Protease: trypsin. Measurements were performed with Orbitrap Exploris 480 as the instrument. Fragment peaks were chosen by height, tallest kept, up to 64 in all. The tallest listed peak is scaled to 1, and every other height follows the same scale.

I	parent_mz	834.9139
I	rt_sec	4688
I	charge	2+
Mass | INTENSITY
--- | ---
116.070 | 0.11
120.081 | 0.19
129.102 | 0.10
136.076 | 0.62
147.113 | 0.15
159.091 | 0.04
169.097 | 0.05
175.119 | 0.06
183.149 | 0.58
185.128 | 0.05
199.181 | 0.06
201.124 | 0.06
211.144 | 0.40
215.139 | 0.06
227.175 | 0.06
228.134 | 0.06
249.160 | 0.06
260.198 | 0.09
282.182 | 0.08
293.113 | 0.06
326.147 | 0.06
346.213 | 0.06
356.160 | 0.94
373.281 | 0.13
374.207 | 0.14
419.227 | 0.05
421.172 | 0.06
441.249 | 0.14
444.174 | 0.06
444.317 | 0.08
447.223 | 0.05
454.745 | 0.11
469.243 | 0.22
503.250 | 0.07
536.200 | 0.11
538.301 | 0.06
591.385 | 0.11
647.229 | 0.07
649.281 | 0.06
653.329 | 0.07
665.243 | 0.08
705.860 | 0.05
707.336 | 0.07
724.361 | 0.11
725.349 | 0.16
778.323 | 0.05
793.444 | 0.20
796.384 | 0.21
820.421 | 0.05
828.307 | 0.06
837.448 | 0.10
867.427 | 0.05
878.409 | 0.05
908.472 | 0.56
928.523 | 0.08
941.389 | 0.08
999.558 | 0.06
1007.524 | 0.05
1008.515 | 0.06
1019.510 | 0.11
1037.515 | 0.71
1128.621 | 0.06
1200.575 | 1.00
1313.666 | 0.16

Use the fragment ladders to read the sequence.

A precursor at m/z 834.9139 with charge 2+ means a neutral mass of 1667.813 Da.

Series: y; read from: C-terminus; start: water plus a proton (19.018):
y1 147.113: +128.095 = K
y2 260.198: +113.085 = L/I
y3 373.281: +113.083 = L/I
y4 444.317: +71.036 = A
y5 591.385: +147.068 = F
y7 793.444: +202.059 = perhaps A + M, or D + S (order unknown)
y8 908.472: +115.028 = D
y9 1037.515: +129.043 = E
y10 1200.575: +163.060 = Y
y11 1313.666: +113.091 = L/I
From the end of the y ladder to the whole peptide (MH+): 355.15 = an open gap

Start at 1.007 (a proton) and follow the b series from the N-terminus:
b? 356.160: +355.153 = an open gap
b? 469.243: +113.083 = L/I

Combined: {355.153}LYED{202.059}FALLK. These steps give only the mass of each gap. Mass does not tell L from I, so L stands for either.

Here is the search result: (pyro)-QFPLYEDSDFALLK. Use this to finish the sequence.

The gap of 355.153 is (pyro)-QFP, calculated 355.153.
The gap of 202.059 is SD, calculated 202.059.
Whole peptide: calculated 1667.808 Da, measured 1667.813.

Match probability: 0.99
Fragment assignments: 120.081 immonium F | 129.102 y1-H2O | 136.076 immonium Y | 147.113 y1 | 183.149 internal PL-CO | 185.128 internal AL | 199.181 internal LL-CO | 211.144 internal PL | 227.175 internal LL | 260.198 y2 | 293.113 internal YE | 356.160 b3 | 373.281 y3 | 374.207 internal PLY | 421.172 internal SDFA | 441.249 a4 | 444.317 y4 | 447.223 internal DFAL | 454.745 y8 2+ | 469.243 b4 | 503.250 internal PLYE | 591.385 y5 | 705.860 y12 2+ | 793.444 y7 | 908.472 y8 | 1019.510 y9-H2O | 1037.515 y9 | 1200.575 y10 | 1313.666 y11